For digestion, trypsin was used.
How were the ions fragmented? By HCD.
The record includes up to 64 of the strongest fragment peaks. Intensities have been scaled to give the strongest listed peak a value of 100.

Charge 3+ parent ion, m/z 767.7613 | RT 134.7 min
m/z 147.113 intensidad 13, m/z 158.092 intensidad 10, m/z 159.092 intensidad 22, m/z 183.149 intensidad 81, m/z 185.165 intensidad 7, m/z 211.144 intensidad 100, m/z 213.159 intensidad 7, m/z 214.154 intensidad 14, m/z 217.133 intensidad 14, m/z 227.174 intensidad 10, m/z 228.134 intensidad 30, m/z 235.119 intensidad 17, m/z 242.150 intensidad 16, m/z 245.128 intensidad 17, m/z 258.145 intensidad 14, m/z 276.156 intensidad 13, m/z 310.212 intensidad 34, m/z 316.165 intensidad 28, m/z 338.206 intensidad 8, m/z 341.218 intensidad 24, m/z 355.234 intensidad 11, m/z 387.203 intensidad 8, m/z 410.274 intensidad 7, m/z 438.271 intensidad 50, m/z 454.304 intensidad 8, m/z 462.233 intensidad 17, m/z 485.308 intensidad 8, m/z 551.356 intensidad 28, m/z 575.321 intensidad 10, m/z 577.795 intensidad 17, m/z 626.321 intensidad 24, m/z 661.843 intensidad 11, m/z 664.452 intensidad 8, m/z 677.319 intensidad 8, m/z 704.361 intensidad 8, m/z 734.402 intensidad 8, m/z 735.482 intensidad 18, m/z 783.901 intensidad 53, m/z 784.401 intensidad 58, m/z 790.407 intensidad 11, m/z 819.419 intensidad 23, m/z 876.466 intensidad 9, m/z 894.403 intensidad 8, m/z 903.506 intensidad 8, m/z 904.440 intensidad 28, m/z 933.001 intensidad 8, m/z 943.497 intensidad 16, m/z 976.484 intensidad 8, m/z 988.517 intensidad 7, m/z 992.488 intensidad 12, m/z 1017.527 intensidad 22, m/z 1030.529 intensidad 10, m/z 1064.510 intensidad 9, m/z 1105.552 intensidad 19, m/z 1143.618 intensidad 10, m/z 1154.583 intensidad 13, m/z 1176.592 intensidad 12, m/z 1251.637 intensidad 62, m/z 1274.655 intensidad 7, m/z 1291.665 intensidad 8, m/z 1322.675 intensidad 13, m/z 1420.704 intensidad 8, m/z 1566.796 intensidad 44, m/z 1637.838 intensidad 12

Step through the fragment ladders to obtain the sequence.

Precursor at m/z 767.7613 and 3+, hence neutral mass 2300.262 Da.

y series read C-terminus first; origin at water plus a proton (19.018):
y1 147.113: +128.095 = K
y2 276.156: +129.043 = E
y3 462.233: +186.077 = W
y4 575.321: +113.088 = L/I
y5 704.361: +129.040 = E
y7 904.440: +200.079 = a mass that would fit A + E
y8 1017.527: +113.087 = L/I
y9 1154.583: +137.056 = H
y10 1251.637: +97.054 = P
y11 1322.675: +71.038 = A
y13 1566.796: +244.121 = a mass that would fit F + P, or L/I + M
y14 1637.838: +71.042 = A
Remaining mass between the last y ion and MH+: 663.43 = an unresolved gap

b ions in order from the N-terminus, measured from a proton (1.007):
b2 211.144: +210.137 = a mass that would fit L/I + P
b3 310.212: +99.068 = V
b4 438.271: +128.059 = Q
b5 551.356: +113.085 = L/I
b7 735.482: +184.126 = a mass that would fit A + L/I

Given the precursor mass, the b ion at 551.356 and the y ion at 1637.838 break bonds that are 113.08 apart: L/I

Sequence with mass gaps: {210.137}VQLLA{244.121}APHL{200.079}ELWEK. Any L could be I.

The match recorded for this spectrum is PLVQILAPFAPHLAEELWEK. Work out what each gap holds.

PL accounts for the 210.137 gap (calc. 210.137).
PF accounts for the 244.121 gap (calc. 244.121).
AE accounts for the 200.079 gap (calc. 200.080).
The whole peptide comes to 2300.257 Da, against 2300.262 measured.

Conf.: 99%
Explained peaks: y1 at 147.113; immonium W at 159.092; a2 at 183.149; int. LV-CO at 185.165; b2 at 211.144; int. LV at 213.159; int. QI-CO at 214.154; int. PF-CO at 217.133; int. IL at 227.174; int. VQ at 228.134; int. PH at 235.119; int. QI at 242.150; int. PF at 245.128; y2-H2O at 258.145; y2 at 276.156; b3 at 310.212; int. APF at 316.165; int. LVQ at 341.218; int. QIL at 355.234; int. APFA at 387.203; a4 at 410.274; b4 at 438.271; int. LVQI at 454.304; y3 at 462.233; b5 at 551.356; y4 at 575.321; y9++ at 577.795; y10++ at 626.321; y11++ at 661.843; y5 at 704.361; b7 at 735.482; y13++ at 783.901; y13++ M+1 at 784.401; y14++ at 819.419; y7 at 904.440; y8 at 1017.527; y9 at 1154.583; y10 at 1251.637; y11 at 1322.675; y13 at 1566.796; y14 at 1637.838